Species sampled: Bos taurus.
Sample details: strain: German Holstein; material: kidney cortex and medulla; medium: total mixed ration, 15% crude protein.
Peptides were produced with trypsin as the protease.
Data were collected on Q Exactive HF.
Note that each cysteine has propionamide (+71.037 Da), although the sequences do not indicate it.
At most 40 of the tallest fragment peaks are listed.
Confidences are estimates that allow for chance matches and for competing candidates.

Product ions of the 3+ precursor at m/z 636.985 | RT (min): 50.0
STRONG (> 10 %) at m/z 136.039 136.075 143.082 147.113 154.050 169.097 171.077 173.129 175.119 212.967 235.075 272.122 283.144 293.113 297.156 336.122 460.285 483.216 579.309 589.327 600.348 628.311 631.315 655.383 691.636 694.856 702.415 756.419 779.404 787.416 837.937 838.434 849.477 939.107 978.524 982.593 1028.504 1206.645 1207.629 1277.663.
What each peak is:
ion	m/z
y1 +K	147.113
y4 +NAK	460.285
y5 +E	589.327
y6 +L	702.415
y7 +F	849.477
y8 +E	978.524
y10 +DL	1206.645
y11 +A	1277.663
y14++ +PAQ	787.416
y15++ +T	837.937
b2 +SM(ox)	235.075
b3 +T	336.122
y12-NH3++	694.856
b2-CH4SO	171.077
b3-CH4SO	272.122
parent-NH3+++	631.315
PA internal	169.097
PAQ internal	297.156
PAQAD internal	483.216
y15++ isotope	838.434
Top hit: SM(ox)TPAQADLEFLENAKK
Probability correct: 99%
Monoisotopic mass: 1907.9299 Da
Intensity explained: 56%
From protein: Protein 4.1 (EPB41, Q9N179)
Location: 167-183
Precursor neutral mass: 1907.933 Da
Order not shown by the fragments: S1-M2, P4-Q6, D8-L9, N14-K16